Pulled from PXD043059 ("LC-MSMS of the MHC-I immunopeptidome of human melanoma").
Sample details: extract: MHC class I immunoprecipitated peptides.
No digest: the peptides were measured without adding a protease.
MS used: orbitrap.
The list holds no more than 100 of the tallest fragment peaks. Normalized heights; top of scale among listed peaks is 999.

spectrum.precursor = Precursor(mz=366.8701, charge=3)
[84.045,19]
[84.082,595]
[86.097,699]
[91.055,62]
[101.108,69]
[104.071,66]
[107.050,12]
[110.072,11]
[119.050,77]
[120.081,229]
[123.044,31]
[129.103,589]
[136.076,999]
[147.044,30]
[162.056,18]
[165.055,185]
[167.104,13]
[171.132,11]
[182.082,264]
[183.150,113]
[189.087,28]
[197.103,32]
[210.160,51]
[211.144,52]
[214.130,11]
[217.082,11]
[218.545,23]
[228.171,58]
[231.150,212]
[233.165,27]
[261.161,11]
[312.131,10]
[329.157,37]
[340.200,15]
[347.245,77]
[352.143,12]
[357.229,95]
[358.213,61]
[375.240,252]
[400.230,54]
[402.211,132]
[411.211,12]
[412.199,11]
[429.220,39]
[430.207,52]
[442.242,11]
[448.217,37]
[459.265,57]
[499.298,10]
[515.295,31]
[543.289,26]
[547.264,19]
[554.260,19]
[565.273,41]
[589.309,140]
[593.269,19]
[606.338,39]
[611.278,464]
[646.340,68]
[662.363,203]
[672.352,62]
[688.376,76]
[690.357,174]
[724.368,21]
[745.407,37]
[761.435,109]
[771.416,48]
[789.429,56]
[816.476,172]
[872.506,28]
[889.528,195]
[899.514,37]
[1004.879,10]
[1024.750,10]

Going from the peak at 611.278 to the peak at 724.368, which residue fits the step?
The gap comes to 113.090. The residue that fits is leucine or isoleucine (L/I), residue mass 113.084.

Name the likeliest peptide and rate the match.
KVFLGRDTY
Probability correct: 0.99

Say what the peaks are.
K-17 immonium: 84.08
L/I immonium: 86.10
a1: 101.11
F immonium: 120.08
Y immonium: 136.08
y1: 182.08
DT-28 internal: 189.09
b2-18: 210.16
b2-17: 211.14
GR internal: 214.13
DT internal: 217.08
b2: 228.17
FL-28 internal: 233.17
FL internal: 261.16
GRD internal: 329.16
a3: 347.25
b3-18: 357.23
b3-17: 358.21
b3: 375.24
b7-17(2+): 400.23
GRDT internal: 430.21
LGRD internal: 442.24
b8(2+): 459.27
y4: 554.26
y5-18: 593.27
y5: 611.28
y6: 724.37
b7: 816.48
b8-18: 899.51

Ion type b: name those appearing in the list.
b2, b3, b7 and b8.

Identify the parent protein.
Asparagine synthetase [glutamine-hydrolyzing] (ASNS, P08243), residues 132 to 140.

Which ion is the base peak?
m/z 136.076 corresponds to Y immonium, i.e. the immonium ion of tyrosine.